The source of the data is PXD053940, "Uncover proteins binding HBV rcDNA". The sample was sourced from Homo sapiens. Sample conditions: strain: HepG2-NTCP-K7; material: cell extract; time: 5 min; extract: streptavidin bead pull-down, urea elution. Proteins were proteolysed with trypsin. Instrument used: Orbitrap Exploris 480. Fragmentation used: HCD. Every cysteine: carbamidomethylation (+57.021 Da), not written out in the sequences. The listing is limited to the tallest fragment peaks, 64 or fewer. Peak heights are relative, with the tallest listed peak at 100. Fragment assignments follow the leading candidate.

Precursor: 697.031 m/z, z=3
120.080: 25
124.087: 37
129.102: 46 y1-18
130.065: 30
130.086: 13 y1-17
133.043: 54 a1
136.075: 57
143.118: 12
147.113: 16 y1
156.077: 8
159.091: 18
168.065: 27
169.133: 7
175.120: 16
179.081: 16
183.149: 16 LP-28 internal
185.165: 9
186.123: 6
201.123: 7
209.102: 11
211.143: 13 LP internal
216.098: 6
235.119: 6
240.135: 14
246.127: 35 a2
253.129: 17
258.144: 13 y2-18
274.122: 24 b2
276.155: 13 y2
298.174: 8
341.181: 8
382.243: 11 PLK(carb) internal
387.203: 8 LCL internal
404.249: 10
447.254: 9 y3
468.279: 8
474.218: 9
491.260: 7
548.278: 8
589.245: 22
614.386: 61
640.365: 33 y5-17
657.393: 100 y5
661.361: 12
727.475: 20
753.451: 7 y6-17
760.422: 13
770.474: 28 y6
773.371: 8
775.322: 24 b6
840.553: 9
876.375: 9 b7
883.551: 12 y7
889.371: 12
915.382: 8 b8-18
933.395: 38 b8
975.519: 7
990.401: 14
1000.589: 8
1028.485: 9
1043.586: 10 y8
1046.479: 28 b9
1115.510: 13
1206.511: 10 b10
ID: CIKDEETGLCLLPLK(carb)EK
Assignment confidence: highly likely, 90%
Formula: C89H153N23O30S2
Bonds covered: 11 of 16
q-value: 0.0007
From protein: Desmoplakin (DSP, P15924)
Protein's organism: Homo sapiens
Neutral mass: 2088.071 Da
Residues the ladder does not order: C1-I2, K3-E6, P13-L14